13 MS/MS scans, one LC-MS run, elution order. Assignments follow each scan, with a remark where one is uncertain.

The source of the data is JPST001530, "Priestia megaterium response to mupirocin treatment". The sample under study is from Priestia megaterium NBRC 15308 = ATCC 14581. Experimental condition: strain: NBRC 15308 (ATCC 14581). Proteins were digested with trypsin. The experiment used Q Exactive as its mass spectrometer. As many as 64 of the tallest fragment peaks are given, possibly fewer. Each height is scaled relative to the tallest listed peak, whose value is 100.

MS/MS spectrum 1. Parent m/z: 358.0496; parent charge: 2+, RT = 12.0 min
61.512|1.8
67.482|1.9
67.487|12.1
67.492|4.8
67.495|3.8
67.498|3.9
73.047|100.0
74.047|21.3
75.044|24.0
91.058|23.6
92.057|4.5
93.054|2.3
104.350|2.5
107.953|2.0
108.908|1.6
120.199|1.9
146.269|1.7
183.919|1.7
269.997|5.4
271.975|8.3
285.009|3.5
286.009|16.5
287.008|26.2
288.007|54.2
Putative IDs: no peptide assigned

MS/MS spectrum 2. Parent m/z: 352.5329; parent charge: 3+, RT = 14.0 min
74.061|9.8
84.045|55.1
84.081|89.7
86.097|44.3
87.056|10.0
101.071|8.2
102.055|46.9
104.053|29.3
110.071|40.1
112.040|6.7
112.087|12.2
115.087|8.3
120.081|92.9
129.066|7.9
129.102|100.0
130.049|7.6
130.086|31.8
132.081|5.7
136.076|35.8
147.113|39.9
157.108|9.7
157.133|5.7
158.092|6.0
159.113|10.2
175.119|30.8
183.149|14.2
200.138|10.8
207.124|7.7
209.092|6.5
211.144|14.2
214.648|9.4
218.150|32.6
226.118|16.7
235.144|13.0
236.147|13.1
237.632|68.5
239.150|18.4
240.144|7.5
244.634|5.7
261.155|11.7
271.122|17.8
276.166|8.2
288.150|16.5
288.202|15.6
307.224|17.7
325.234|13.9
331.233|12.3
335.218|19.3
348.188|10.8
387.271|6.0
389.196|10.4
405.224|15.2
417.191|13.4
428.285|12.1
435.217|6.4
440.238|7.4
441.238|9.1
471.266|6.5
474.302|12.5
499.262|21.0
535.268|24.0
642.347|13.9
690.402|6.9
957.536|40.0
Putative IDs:
1. VRENEPLAK (confidence 90%)
Peaks accounted for:
74.061 → y1++
84.045 → imm E-H2O
84.081 → imm K-NH3
86.097 → imm L/I
87.056 → imm N
102.055 → imm E
112.087 → imm R-NH3
120.081 → b2-NH3++
129.102 → y1-H2O
130.086 → y1-NH3
147.113 → y1
200.138 → y2-H2O
214.648 → y4++
218.150 → y2
239.150 → b2-NH3
331.233 → y3
428.285 → y4
471.266 → a4
499.262 → b4

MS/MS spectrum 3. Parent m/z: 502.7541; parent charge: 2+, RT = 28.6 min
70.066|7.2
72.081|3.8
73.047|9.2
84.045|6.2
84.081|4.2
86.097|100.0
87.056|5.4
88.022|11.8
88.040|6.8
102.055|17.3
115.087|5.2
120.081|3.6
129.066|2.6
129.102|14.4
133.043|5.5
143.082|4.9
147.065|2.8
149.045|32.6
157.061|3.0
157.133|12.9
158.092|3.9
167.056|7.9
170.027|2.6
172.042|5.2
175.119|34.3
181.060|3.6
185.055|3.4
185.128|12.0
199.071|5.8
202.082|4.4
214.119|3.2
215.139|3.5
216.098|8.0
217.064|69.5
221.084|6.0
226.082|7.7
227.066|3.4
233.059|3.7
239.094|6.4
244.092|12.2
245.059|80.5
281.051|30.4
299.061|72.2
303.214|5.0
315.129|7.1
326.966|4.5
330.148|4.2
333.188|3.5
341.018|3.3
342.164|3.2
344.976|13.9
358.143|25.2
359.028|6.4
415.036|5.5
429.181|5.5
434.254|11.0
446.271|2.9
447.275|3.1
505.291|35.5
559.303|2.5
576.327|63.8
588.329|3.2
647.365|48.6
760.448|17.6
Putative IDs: no confident match

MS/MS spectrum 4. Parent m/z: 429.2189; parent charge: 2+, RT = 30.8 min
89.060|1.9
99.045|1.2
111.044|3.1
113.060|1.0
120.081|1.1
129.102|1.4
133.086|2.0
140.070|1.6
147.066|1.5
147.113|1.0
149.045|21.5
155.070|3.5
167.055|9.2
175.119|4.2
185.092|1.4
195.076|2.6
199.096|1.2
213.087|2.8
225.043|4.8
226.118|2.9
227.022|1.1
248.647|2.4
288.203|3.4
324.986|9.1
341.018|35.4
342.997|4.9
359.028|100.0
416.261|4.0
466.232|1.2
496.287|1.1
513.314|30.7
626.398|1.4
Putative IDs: unidentified

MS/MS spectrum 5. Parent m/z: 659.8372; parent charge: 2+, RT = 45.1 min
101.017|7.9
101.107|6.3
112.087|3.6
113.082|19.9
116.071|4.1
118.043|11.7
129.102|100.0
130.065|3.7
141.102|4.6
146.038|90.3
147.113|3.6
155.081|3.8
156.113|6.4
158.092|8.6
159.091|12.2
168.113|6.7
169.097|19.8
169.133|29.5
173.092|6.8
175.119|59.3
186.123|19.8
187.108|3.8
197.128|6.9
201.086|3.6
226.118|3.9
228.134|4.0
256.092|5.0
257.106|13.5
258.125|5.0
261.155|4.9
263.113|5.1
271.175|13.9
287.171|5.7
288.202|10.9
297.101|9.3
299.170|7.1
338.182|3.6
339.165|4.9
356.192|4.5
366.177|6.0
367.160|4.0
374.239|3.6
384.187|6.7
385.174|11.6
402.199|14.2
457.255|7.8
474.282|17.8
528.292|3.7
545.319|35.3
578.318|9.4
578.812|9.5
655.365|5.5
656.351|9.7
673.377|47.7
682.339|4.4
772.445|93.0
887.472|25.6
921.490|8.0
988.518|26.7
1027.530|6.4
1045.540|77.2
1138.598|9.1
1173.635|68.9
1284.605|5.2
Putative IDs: no confident match

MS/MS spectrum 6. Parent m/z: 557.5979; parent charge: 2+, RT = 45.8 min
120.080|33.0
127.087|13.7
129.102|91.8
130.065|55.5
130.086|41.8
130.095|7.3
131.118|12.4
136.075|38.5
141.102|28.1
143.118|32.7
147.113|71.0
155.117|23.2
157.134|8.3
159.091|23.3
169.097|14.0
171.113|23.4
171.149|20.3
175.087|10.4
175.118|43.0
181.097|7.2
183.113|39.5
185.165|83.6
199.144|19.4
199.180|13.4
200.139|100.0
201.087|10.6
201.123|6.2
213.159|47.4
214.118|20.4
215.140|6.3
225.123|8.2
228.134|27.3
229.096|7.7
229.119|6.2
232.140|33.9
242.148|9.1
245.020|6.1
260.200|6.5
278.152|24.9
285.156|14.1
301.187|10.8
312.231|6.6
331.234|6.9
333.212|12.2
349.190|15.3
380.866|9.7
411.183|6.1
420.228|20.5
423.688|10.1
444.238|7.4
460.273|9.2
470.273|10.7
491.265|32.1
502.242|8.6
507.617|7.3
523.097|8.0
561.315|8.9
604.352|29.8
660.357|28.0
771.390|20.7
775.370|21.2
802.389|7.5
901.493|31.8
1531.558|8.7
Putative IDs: unidentified

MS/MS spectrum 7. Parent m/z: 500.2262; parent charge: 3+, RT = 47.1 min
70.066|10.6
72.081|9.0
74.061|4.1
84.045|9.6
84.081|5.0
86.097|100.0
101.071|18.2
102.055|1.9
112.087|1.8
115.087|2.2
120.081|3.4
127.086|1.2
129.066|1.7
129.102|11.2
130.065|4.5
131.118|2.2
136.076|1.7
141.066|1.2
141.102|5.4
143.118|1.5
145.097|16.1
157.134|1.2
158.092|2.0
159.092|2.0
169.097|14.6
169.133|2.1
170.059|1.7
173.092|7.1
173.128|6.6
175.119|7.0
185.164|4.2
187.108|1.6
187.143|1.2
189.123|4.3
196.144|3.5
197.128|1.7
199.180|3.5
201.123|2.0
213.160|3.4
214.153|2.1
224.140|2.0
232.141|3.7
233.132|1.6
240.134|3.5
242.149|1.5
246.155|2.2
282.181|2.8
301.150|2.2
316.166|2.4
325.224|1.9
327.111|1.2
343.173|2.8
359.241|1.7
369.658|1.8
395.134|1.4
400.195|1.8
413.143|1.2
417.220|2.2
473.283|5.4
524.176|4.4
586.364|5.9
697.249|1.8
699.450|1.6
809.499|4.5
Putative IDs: unknown

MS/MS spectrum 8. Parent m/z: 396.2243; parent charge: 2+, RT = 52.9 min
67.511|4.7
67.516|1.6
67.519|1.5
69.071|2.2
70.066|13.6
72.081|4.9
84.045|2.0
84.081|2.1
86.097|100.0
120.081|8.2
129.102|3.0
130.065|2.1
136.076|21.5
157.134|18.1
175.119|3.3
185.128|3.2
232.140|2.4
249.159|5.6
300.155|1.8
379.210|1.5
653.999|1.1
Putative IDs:
1. LADLFGR (confidence 55%)
2. something unlisted (confidence 45%)
Peaks accounted for:
86.097 → imm L/I
120.081 → imm F
157.134 → a2
175.119 → y1
185.128 → b2
232.140 → y2
300.155 → b3
379.210 → y3

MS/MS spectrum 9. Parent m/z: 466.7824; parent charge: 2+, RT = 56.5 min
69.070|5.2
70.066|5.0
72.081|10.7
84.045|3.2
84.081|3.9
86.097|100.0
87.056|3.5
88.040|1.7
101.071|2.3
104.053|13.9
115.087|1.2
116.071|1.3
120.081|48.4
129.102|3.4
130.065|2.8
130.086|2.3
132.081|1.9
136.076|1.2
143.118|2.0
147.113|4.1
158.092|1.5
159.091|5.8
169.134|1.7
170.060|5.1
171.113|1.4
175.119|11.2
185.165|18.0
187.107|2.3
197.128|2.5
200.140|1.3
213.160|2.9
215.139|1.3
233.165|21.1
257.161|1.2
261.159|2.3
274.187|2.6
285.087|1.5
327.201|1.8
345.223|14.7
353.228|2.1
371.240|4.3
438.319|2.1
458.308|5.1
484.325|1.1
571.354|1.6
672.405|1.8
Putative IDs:
1. FLTSLPVR (confidence 90%)
Peaks accounted for:
70.066 → imm P
72.081 → imm V
86.097 → imm L/I
120.081 → imm F
158.092 → y1-NH3
169.134 → int. PV-CO
175.119 → y1
197.128 → int. PV
215.139 → int. LT
233.165 → a2
257.161 → y2-NH3
261.159 → b2
274.187 → y2
353.228 → y3-H2O
371.240 → y3
484.325 → y4
571.354 → y5
672.405 → y6

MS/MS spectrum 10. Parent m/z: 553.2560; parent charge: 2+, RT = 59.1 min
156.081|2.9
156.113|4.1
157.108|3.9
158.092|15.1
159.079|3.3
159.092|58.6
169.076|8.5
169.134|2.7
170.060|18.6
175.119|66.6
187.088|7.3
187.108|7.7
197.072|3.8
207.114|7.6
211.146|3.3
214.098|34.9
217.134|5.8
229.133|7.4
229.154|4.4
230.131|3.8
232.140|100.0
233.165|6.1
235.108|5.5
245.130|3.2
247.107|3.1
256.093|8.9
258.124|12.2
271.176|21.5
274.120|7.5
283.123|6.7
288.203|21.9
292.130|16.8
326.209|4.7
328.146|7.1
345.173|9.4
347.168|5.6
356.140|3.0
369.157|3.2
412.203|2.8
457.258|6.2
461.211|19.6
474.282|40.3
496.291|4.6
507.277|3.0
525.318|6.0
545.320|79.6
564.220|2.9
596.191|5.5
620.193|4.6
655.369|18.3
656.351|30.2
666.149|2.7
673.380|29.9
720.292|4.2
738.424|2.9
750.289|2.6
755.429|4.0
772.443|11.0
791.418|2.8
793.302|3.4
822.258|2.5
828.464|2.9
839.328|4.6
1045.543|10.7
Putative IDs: unidentified

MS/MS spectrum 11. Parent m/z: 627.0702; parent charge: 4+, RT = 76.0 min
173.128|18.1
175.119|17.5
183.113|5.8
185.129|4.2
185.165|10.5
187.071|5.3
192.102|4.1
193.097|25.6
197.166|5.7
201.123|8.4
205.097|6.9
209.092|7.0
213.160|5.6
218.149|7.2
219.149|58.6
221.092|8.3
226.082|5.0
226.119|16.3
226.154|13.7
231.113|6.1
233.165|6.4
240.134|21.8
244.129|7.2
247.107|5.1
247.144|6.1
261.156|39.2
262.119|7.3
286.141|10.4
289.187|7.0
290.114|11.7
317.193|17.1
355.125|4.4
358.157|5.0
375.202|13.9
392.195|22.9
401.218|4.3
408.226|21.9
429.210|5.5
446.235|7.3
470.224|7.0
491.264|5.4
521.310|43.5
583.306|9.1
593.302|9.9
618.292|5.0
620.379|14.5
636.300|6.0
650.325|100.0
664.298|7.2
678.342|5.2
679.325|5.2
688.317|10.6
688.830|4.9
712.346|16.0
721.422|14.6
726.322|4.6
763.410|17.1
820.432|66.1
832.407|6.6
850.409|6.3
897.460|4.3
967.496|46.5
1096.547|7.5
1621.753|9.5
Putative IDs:
1. FVPKEDLEKEGYGEYTVLFNK (confidence 90%)
Peaks accounted for:
219.149 → a2
244.129 → y2-NH3
247.144 → b2
261.156 → y2
375.202 → int. LFN
408.226 → y3
470.224 → int. PKED
521.310 → y4
583.306 → int. PKEDL
620.379 → y5
721.422 → y6
Another precursor seems to contribute: GVEFGIGFEAAR, 2+, precursor 626.82. Ions: y1 175.119, b3 286.141, y3 317.193, y4 446.235, y5 593.302, y6 650.325, y7 763.410, y8 820.432, y9 967.496, y10 1096.547

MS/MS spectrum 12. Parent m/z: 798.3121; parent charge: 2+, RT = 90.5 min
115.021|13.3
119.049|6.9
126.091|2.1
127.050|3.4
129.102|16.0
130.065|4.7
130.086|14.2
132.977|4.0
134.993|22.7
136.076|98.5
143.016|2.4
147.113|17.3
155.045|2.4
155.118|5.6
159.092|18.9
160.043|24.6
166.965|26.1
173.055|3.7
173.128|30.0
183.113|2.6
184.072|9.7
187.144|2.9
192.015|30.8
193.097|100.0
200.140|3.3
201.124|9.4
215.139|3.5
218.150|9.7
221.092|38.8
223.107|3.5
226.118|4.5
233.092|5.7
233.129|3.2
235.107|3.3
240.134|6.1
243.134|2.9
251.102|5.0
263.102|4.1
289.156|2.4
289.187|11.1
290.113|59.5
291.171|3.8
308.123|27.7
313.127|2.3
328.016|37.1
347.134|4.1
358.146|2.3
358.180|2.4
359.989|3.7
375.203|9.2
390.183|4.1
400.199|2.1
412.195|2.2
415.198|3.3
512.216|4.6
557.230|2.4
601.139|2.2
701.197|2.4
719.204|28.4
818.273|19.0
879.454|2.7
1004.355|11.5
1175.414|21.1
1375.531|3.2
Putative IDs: no peptide assigned

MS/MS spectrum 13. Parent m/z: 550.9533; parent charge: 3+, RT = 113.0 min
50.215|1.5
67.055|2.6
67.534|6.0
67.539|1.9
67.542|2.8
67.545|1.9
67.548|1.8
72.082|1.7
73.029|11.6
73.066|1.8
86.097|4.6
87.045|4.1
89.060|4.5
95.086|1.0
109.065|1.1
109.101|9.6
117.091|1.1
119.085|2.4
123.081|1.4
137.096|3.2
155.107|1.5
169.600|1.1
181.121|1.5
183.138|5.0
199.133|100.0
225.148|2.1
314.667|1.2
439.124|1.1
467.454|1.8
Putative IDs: unassigned